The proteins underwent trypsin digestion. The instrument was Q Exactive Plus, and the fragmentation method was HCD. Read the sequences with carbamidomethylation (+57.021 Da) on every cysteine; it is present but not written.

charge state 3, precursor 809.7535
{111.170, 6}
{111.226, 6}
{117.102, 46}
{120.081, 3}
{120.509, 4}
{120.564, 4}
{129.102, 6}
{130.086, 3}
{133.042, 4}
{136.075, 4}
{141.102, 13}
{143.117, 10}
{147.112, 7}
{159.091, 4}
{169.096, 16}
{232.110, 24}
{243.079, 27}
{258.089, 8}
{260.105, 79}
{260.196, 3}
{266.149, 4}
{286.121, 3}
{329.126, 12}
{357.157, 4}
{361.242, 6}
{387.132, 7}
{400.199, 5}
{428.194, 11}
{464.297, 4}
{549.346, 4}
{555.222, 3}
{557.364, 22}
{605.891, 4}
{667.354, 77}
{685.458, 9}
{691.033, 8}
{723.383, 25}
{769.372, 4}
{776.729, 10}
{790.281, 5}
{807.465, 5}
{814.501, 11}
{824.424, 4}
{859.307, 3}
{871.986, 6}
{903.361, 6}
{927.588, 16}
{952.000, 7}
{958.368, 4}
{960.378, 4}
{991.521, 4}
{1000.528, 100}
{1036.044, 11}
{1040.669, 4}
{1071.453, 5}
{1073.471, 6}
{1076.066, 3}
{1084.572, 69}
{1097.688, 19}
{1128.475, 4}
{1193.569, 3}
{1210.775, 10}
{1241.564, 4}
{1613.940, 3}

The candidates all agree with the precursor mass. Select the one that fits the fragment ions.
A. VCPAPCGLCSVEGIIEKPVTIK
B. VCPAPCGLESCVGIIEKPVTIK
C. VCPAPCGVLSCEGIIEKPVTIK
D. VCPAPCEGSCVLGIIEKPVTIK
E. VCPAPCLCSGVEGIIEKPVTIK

Pick D, VCPAPCEGSCVLGIIEKPVTIK. Series b and y, matched ions: 19 for A, 20 for B, 19 for C, 23 for D and 19 for E.

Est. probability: 0.99
Ion assignments: {"129.102": "y1-H2O", "130.086": "y1-NH3", "133.042": "immonium C(cam)", "141.102": "internal-PA-CO", "147.112": "y1", "169.096": "internal-PA", "232.110": "a2", "258.089": "internal-CP", "260.105": "b2", "260.196": "y2", "266.149": "internal-PAP", "329.126": "internal-CPA", "357.157": "b3", "361.242": "y3", "387.132": "internal-PCE", "400.199": "a4", "428.194": "b4", "464.297": "y8 2+", "549.346": "y10 2+", "555.222": "internal-PAPCE", "557.364": "y5", "605.891": "y11 2+", "685.458": "y6", "691.033": "y19 3+", "723.383": "y20 3+", "776.729": "y21 3+", "807.465": "y15 2+", "814.501": "y7", "871.986": "y16 2+", "927.588": "y8", "952.000": "y17 2+", "958.368": "b9", "991.521": "y18-H2O 2+", "1000.528": "y18 2+", "1036.044": "y19 2+", "1040.669": "y9", "1076.066": "y20-NH3 2+", "1084.572": "y20 2+", "1097.688": "y10", "1210.775": "y11"}